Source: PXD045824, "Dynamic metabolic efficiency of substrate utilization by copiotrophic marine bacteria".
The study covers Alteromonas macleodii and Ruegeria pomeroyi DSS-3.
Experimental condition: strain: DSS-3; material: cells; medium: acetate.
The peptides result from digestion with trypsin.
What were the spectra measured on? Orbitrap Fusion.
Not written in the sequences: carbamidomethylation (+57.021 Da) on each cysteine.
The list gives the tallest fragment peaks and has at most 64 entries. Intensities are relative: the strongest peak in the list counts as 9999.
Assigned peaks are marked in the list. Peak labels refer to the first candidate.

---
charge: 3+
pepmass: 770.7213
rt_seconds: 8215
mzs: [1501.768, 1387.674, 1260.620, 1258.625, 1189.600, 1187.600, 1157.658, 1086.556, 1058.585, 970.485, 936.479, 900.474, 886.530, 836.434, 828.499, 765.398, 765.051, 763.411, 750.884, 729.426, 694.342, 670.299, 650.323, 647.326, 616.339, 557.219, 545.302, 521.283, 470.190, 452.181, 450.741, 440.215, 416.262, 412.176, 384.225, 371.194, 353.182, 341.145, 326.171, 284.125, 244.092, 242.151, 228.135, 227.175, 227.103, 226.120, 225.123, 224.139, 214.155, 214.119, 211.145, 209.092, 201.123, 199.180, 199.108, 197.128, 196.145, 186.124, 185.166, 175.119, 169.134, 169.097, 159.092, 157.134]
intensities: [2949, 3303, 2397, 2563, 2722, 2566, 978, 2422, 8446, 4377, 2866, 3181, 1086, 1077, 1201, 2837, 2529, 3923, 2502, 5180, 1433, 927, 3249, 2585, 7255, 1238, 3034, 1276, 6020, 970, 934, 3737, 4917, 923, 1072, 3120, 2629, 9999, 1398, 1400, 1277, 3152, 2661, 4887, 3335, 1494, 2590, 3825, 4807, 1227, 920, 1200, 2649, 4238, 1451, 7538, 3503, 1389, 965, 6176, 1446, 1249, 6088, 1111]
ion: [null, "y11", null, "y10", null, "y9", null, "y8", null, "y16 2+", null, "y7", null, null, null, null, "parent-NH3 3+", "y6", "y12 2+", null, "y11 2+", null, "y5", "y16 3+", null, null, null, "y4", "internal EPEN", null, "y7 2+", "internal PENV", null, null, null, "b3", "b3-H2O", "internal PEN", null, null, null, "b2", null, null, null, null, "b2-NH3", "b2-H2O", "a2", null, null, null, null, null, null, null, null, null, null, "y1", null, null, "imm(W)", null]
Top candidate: QLEPENVLEATWHLEQAFR
Chance of being right: 0.99
Theoretical neutral mass: 2309.1440 Da | Precursor error: -0.9 ppm | Explained intensity: 48% | Cleavages seen: 12 of 18 | Protein: Uncharacterized protein (SPO2724, Q5LPX2) | Position in protein: 820-838 | Species: Ruegeria pomeroyi